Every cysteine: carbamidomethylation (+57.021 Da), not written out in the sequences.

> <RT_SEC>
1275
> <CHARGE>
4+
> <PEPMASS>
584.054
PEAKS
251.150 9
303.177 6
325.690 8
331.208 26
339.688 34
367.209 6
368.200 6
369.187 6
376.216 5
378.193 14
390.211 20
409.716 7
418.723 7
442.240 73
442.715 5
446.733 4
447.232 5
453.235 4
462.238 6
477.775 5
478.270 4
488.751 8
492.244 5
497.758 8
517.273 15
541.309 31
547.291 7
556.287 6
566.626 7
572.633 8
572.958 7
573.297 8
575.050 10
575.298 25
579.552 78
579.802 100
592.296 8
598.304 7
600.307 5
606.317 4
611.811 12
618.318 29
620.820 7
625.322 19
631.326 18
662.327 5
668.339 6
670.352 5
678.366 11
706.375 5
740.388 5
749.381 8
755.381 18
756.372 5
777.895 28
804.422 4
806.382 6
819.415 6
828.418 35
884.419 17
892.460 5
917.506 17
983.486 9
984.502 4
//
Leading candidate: RGIDVHTGSAVEKVEHTADGVR 0.99
Modifications: none | Calculated mass: 2332.1884 Da | Share of listed intensity explained: 78% | Cleavages seen: 15 of 21 | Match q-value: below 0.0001
Ions assigned:
parent-NH3^4+: 579.802
parent-H2O^4+: 579.552
b4: 442.240
y16^2+: 828.418
b6^2+: 339.688
b5: 541.309
y6: 618.318
y15^2+: 777.895
y3: 331.208
b7^2+: 390.211
y7: 755.381
y18^3+: 631.326
y8: 884.419
y5: 517.273
y7^2+: 378.193
b12^2+: 611.811
b6: 678.366
y9: 983.486
b16^3+: 572.633
b10^2+: 497.758
b10-H2O^2+: 488.751
y14^2+: 749.381
b8-H2O^2+: 409.716
y17^3+: 598.304
b11^2+: 547.291
b8^2+: 418.723
y11^2+: 620.820
b9^2+: 462.238
b19^3+: 668.339
b8-NH3: 819.415
y7-H2O^2+: 369.187
y12^2+: 670.352
y6-H2O: 600.307
y9^2+: 492.244
y8^2+: 442.715
y14-H2O^2+: 740.388
y12^3+: 447.232
b9-H2O^2+: 453.235
b17^3+: 606.317

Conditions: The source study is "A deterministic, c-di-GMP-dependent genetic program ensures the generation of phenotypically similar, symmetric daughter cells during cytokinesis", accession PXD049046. This sample is of Myxococcus xanthus origin. Cells with biotin 100 µM and cephalexin 35 µg/ml for 4 h; RIPA lysis, streptavidin bead enrichment, on-bead trypsin digest, C18 desalting; nanoLC C18 40 min gradient, Orbitrap Exploris 480, data-dependent acquisition. Recorded for this sample: material: cells; treatment: biotin 100 µM and cephalexin 35 µg/ml; time: 4 h; medium: 1% CTT liquid medium; extract: streptavidin enrichment of biotinylated proteins, on-bead tryptic digest. enzyme=trypsin. MS instrument: Orbitrap Exploris 480 | fragmentation: HCD.